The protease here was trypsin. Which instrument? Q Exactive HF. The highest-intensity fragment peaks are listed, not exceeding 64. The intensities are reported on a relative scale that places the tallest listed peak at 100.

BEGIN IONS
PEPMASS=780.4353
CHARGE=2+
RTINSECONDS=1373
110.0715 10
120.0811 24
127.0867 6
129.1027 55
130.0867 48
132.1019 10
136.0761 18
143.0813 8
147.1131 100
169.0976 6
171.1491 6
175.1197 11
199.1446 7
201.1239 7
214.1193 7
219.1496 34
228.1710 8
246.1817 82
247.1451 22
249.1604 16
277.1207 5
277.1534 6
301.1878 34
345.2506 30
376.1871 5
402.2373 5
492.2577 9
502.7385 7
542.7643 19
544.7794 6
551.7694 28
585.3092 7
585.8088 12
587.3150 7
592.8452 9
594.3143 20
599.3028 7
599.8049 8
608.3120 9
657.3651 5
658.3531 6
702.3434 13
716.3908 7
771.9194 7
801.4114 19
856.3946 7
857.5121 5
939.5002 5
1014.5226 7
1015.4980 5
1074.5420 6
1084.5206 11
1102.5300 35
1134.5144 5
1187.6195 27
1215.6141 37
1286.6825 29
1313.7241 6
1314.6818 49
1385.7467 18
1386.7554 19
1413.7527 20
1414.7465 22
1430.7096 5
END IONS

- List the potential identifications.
  VFEGNRPTNSIVVK
Posterior probability: 99%

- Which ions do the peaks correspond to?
  - 120.0811: imm(F)
- 129.1027: y1-H2O
- 130.0867: y1-NH3
- 147.1131: y1
- 171.1491: internal VV-CO
- 199.1446: internal VV
- 201.1239: internal SI
- 219.1496: a2
- 228.1710: y2-H2O
- 246.1817: y2
- 247.1451: b2
- 277.1207: internal FE
- 345.2506: y3
- 376.1871: b3
- 542.7643: b10-H2O++
- 551.7694: b10++
- 592.8452: y11++
- 599.3028: b11-H2O++
- 599.8049: b11-H2O++ M+1
- 608.3120: b11++
- 657.3651: y12++
- 771.9194: prec-NH3++
- 857.5121: y8
- 1015.4980: b9
- 1074.5420: a10
- 1084.5206: b10-H2O
- 1102.5300: b10
- 1187.6195: a11
- 1215.6141: b11
- 1286.6825: a12
- 1313.7241: y12
- 1314.6818: b12
- 1413.7527: b13
- 1414.7465: b13 M+1

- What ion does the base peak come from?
  The peak at m/z 147.1131 is y1: the last residue (K), charge 1+.